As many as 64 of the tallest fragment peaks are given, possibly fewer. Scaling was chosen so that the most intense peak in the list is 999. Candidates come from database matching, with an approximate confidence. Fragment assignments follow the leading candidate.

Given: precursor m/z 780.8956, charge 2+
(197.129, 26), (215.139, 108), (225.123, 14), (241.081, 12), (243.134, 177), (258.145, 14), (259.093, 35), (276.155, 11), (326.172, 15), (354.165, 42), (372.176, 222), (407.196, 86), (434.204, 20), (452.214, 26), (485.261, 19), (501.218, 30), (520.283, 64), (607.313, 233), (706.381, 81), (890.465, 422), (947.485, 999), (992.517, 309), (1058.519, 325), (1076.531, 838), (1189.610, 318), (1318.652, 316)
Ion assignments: y2 276.16, y3 407.20, y4 520.28, y5 607.31, y6 706.38, y8 890.47, y9 947.49, y10 1076.53, y11 1189.61, y12 1318.65, b2 243.13, b3 372.18, b4 485.26, y2-H2O 258.15, y10-H2O 1058.52, b2-H2O 225.12, b3-H2O 354.17, a2 215.14, int Q[+0.9840]E-H2O 241.08, int Q[+0.9840]E 259.09, int Q[+0.9840]EIE 501.22
Ranking:
* LQ[+0.9840]EIEGPSVSIMEK - 0.98
Modifications: deamidation on Q2; Explained intensity: 92%; Backbone bonds with an ion: 10 of 13; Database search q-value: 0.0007

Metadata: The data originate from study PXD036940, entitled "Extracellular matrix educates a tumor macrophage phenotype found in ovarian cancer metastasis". Taxon: Homo sapiens. Sample conditions: clinical group: ovarian cancer metastasis; extract: ECM enrichment, urea solubilization, trypsin digest. Protein digestion was performed with trypsin. The experiment used Q Exactive as its mass spectrometer.